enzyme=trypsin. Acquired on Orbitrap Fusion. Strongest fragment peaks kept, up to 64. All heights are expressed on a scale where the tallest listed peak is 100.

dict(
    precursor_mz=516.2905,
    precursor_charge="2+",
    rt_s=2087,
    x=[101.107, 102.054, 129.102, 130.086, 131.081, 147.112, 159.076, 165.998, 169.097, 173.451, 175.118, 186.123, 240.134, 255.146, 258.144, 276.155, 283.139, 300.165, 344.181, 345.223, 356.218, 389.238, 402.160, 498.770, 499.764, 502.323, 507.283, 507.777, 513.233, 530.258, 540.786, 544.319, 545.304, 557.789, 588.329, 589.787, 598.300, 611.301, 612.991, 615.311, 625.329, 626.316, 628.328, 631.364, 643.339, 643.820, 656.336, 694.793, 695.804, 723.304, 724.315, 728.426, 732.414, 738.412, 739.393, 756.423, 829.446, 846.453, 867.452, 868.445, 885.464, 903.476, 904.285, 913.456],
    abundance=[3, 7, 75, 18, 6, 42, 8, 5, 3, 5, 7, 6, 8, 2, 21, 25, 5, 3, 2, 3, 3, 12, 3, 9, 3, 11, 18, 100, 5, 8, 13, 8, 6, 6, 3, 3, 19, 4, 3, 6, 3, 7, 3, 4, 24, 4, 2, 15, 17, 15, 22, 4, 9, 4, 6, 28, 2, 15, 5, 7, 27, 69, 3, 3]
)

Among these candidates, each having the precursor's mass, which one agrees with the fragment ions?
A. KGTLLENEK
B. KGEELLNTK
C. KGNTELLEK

Candidate C, KGNTELLEK. b and y ions that find a matching peak: 7 for A, 5 for B and 14 for C.

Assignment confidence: 0.99
Explained peaks:
147.11 → y1
276.16 → y2
389.24 → y3
502.32 → y4
631.36 → y5
732.41 → y6
846.45 → y7
903.48 → y8
186.12 → b2
300.17 → b3
530.26 → b5
643.34 → b6
756.42 → b7
885.46 → b8
129.10 → y1-H2O
130.09 → y1-NH3
258.14 → y2-H2O
169.10 → b2-NH3
283.14 → b3-NH3
513.23 → b5-NH3
625.33 → b6-H2O
626.32 → b6-NH3
738.41 → b7-H2O
739.39 → b7-NH3
867.45 → b8-H2O
868.45 → b8-NH3
101.11 → a1
728.43 → a7
507.28 → prec-H2O++
507.78 → prec-NH3++
344.18 → internal TEL
356.22 → internal ELL
402.16 → internal GNTE
102.05 → imm. E